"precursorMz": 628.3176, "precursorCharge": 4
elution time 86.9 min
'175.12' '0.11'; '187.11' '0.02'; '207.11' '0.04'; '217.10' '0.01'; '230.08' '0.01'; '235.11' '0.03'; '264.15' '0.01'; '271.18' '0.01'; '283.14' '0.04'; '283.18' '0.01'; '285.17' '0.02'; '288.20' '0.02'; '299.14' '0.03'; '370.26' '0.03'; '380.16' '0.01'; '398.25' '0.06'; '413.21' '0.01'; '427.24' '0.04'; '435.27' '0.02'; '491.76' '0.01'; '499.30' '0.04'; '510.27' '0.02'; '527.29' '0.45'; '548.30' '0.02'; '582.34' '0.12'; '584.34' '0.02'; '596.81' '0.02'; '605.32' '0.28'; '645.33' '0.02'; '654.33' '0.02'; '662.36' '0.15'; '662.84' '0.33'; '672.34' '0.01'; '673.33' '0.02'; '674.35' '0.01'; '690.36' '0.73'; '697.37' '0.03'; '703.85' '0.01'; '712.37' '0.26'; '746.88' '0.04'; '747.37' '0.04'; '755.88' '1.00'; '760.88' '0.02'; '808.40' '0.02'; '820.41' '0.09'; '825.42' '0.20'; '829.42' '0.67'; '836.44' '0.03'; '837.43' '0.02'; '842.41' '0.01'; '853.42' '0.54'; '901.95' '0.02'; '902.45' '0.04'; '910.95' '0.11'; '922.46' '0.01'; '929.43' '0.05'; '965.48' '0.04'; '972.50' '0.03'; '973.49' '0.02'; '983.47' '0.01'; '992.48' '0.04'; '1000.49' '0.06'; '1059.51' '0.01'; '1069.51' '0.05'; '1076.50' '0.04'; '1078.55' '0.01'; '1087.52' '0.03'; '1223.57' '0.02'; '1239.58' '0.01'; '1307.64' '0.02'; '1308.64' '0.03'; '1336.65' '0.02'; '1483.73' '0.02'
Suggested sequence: RQIEYYFSVDNLERDFFLR
Estimated probability: 99%
Other candidates: nothing close
Modified residues: none
Chemical formula: C116H168N30O33
Calculated mass: 2509.2390 Da
Precursor error: +0.9 ppm
Backbone bonds with an ion: 17 of 18
Taxon: Mus musculus
Precursor neutral mass: 2509.241 Da
Order not fixed by the main ion series: R1-Q2
Peaks accounted for: {"y12 2+": 755.88, "b5": 690.36, "y13 2+": 829.42, "b6": 853.42, "b4": 527.29, "y10 2+": 662.84, "y9 2+": 605.32, "y11 2+": 712.37, "a6": 825.42, "a5": 662.36, "y4": 582.34, "y14 2+": 910.95, "y1": 175.12, "y13-H2O 2+": 820.41, "b7": 1000.49, "b3": 398.25, "b8-H2O": 1069.51, "a4": 499.30, "y6 2+": 427.24, "y7-NH3": 965.48, "y12-H2O 2+": 746.88, "int. FS-CO": 207.11, "y14-H2O 2+ isotope": 902.45, "y12-NH3 2+": 747.37, "y15 2+": 992.48, "y10-NH3 isotope": 1308.64, "y5": 697.37, "y6-NH3": 836.44, "b8": 1087.52, "a7": 972.50, "int. FS": 235.11, "a3": 370.26, "y9-NH3 2+": 596.81, "y10-NH3 2+": 654.33, "b5-NH3": 673.33, "b2": 285.17, "y10-NH3": 1307.64, "b4-NH3": 510.27, "y3": 435.27, "y8 2+": 548.30, "y14-H2O 2+": 901.95, "int. SV": 187.11, "y2": 288.20, "b5-H2O": 672.34, "int. FS-H2O": 217.10, "b4 2+": 264.15, "y2-NH3": 271.18, "y7 2+": 491.76, "y11-NH3 2+": 703.85, "int. DN": 230.08}

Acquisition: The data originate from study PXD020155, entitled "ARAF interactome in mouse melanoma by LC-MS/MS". Sample species: Mus musculus. Sample details: strain: NRAS-mutated mouse melanoma cells; material: cultured melanoma cells; medium: HAM F-12 with 10% fetal bovine serum; extract: anti-ARAF immunoprecipitation, on-bead tryptic digest. Cleavage enzyme: trypsin. Fragmentation by HCD; spectra measured on Q Exactive HF-X.